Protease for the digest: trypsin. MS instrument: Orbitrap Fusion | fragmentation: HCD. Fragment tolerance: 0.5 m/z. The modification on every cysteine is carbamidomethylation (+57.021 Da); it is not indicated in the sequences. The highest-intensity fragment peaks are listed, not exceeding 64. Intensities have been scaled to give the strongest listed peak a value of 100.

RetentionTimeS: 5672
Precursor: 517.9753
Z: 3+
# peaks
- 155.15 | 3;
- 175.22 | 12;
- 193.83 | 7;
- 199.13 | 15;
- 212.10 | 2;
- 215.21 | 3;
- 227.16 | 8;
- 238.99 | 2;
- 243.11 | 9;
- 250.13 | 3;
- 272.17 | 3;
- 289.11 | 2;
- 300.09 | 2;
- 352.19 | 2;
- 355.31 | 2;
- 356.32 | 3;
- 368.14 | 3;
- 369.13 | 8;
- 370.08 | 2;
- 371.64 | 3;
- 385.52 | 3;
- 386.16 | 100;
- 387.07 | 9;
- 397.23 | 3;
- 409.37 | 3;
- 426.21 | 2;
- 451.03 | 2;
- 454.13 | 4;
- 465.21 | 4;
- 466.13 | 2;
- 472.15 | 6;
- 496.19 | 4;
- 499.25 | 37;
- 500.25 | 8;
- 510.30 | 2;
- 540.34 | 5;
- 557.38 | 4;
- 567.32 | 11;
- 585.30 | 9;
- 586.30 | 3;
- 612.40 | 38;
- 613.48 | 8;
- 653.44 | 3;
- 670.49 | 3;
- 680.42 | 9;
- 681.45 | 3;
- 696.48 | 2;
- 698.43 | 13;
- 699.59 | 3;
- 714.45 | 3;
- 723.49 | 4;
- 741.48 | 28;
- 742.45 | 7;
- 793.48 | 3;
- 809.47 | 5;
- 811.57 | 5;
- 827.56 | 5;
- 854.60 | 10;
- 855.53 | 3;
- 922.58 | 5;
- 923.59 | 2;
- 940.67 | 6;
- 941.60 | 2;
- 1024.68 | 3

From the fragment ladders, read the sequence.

The precursor ion (m/z 517.9753, charge 3+) has a neutral mass of 1550.904 Da.

The y ladder begins at 19.018 (water plus a proton) and is read from the C-terminus:
y1 175.22: +156.20 = R
y2 289.11: +113.89 = N
y3 386.16: +97.05 = P
y4 499.25: +113.09 = L/I
y5 612.40: +113.15 = L/I
y6 741.48: +129.08 = E
y7 854.60: +113.12 = L/I
y9 1024.68: +170.08 = a gap that could be A + V, or G + L/I
MH+ minus the last y ion: 527.23 = an open gap

Start at 1.007 (a proton) and follow the b series from the N-terminus:
b2 227.16: +226.15 = a gap that could be E + P, or L/I + L/I
b? 585.30: +358.14 = an open gap
b? 698.43: +113.13 = L/I
b? 811.57: +113.14 = L/I
b? 940.67: +129.10 = E

The complement of y 1024.68 lies 301.08 from b 227.16: a gap that could be D + W
The complement of y 1024.68 lies 57.06 from b 585.30: G

These singly charged ions give only part of the sequence: [gap 226.15][gap 301.08]GLLELLPNR. Any L could be I.

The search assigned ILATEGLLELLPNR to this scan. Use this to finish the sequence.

226.15: IL, 226.168 by calculation
301.08: ATE, 301.127 by calculation
Calculated mass 1550.903 Da; observed 1550.904 Da.

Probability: 99%
Peak identities:
175.22 y1
199.13 a2
227.16 b2
272.17 y2-NH3
289.11 y2
369.13 y3-NH3
370.08 y3-NH3 isotope
386.16 y3
387.07 y3 isotope
499.25 y4
500.25 y4 isotope
510.30 b5-H2O
567.32 b6-H2O
585.30 b6
586.30 b6 isotope
612.40 y5
613.48 y5 isotope
680.42 b7-H2O or b13-H2O++
698.43 b7
699.59 b7 isotope
723.49 y6-H2O
741.48 y6
742.45 y6 isotope
811.57 b8
854.60 y7
855.53 y7 isotope
940.67 b9
941.60 b9 isotope
1024.68 y9